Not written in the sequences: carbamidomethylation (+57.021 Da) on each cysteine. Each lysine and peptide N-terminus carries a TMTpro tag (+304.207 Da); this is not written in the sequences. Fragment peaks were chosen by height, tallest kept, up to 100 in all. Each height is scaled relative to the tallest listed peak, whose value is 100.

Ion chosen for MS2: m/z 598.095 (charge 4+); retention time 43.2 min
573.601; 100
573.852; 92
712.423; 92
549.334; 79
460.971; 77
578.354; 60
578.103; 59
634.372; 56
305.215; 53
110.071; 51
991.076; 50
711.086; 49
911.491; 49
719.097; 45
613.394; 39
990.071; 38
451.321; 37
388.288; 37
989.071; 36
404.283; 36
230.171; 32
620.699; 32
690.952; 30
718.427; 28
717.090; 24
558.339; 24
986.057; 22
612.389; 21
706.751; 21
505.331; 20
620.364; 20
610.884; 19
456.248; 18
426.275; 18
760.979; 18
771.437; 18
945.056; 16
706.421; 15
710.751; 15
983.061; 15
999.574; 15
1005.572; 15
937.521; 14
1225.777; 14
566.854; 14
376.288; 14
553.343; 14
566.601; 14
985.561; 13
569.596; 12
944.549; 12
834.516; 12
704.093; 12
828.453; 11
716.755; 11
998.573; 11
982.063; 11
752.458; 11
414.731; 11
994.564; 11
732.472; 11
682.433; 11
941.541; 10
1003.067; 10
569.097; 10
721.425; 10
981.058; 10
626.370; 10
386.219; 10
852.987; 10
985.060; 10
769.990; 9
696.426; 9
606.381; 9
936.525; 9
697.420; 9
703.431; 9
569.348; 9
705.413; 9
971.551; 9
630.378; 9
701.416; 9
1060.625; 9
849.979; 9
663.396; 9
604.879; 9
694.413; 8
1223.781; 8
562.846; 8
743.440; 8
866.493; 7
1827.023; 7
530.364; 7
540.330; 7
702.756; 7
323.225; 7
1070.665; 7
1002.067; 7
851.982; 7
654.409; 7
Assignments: y1 +K (451.321), y4^2 +PFR (426.275), y6^2 +PK (690.952), y6^3 (460.971), b1 +V (404.283), b2 +T (505.331), b3 +E (634.372), b4 +H (771.437), b4^2 (386.219), b5 +G (828.453), b5^2 (414.731), y4-NH3 (834.516), y6-NH3^2 (682.433), y7-H3PO4^2 (732.472), y8-H3PO4^2 (760.979), y11-H3PO4^2 (944.549), b6-H3PO4 (911.491), b6-H3PO4^2 (456.248), a1 (376.288), a3 (606.381), a4 (743.440), precursor-H3PO4^4 (573.601), imm H (110.071), intact tag (305.215), precursor-H3PO4^4 iso1 (573.852), y11-H3PO4^2 iso1 (945.056)
Interpretation: VTEHGT(+79.97)PKPFRK
Estimated probability: 0.99
Other contenders: none close
Modifications: phosphorylation on T6
Formula: C87[13C]21H177N22[15N]6O29P
Share of listed intensity explained: 37%
Taxon: Homo sapiens
Order taken from the database: P7-K8, P9-R11

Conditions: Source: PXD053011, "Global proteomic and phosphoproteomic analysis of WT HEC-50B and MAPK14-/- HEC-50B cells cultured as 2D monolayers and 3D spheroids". The sample under study is from Homo sapiens. The study asks how 3D spheroid culture, which mimics malignant peritoneal effusion, changes the proteome and phosphoproteome of high grade endometrial carcinoma cells, and whether the kinase MAPK14 (p38a) is needed for these changes. Wild type and MAPK14 knockout HEC-50B cells were grown as 2D monolayers or 3D spheroids for 12 days in biological triplicate, then TMTpro 16plex labelled and pooled. These runs are the phosphopeptide-enriched fractions of the pooled plex. Sample details: strain: HEC-50B; material: cells; time: 12 days culture; extract: phosphopeptides (Fe-NTA enrichment); mixed conditions: wild type and MAPK14 knockout, 2D monolayer and 3D spheroid; fraction: 1. Protein digestion was performed with trypsin. Note that the data were acquired on Orbitrap Exploris 480 with HCD fragmentation.